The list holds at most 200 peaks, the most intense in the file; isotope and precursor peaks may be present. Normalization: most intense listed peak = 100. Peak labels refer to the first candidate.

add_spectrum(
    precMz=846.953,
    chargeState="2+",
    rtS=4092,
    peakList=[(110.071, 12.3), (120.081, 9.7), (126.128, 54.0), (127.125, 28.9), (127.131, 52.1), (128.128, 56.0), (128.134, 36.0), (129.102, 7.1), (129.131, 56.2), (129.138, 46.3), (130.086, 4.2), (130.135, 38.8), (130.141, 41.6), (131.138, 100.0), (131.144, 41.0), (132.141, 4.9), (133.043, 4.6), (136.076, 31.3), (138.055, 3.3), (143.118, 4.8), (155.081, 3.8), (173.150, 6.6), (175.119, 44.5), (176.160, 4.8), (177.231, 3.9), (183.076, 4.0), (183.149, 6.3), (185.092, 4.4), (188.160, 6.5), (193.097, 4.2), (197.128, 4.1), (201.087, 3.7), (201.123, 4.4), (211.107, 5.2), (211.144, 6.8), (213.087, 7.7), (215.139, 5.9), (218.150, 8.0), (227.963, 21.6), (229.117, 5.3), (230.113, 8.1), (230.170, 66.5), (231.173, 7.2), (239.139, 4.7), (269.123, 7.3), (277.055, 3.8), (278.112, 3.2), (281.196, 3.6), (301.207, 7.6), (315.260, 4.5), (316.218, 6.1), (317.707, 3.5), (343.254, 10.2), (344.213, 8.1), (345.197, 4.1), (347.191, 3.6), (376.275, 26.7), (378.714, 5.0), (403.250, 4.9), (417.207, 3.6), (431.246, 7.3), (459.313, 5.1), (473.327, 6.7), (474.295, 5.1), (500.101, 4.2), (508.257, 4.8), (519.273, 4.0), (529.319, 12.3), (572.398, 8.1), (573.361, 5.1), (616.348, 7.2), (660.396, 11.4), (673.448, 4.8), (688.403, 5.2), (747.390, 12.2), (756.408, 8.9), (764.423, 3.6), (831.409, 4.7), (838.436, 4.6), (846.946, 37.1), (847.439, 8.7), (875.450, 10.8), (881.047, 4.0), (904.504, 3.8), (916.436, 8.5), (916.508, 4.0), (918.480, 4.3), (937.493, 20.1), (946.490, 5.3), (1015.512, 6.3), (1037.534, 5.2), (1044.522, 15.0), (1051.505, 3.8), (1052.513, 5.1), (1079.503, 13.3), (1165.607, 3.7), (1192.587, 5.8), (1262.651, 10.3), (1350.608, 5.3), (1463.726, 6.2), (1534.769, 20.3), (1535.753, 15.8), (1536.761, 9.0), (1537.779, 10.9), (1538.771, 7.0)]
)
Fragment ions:
- 126.13: reporter ion
- 127.13: reporter ion
- 127.13: reporter ion
- 128.13: reporter ion
- 128.13: reporter ion
- 129.13: reporter ion
- 129.14: reporter ion
- 130.14: reporter ion
- 130.14: reporter ion
- 131.14: reporter ion
- 131.14: reporter ion
- 132.14: reporter ion iso1
- 133.04: imm C(cam)
- 136.08: imm Y
- 175.12: y1
- 230.17: whole tag
- 231.17: whole tag iso1
- 316.22: a1
- 344.21: b1
- 403.25: a2
- 431.25: b2
- 756.41: b5
- 838.44: precursor-NH3²⁺
- 846.95: precursor²⁺
- 916.44: b6
- 937.49: y7
- 1051.51: a7
- 1052.51: y8
- 1079.50: b7
- 1165.61: y9
- 1192.59: b8
- 1262.65: y10
Top candidate: [TMT6plex]-NSPLDC[Carbamidomethyl]YLVVQR (confidence 0.99)
Modified residues: a TMT 6/10/11-plex tag on the N-terminus and carbamidomethylation on C6
Share of listed intensity explained: 63%
Bond coverage: 9 of 11
Organism: Drosophila melanogaster
Precursor neutral mass: 1691.891 Da
Order taken from the database: V9-Q11

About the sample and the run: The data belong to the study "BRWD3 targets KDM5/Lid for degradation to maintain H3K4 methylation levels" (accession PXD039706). Organism of origin: Drosophila melanogaster. Experimental condition: material: embryos; time: 18-24 h after egg laying; extract: anti-HA immunoprecipitation; mixed conditions: BRWD3-HA IP and Oregon-R control IP, 3 replicates each. The protein sample was treated with trypsin for digestion. Fragmentation was carried out by HCD, with Orbitrap Fusion as the instrument.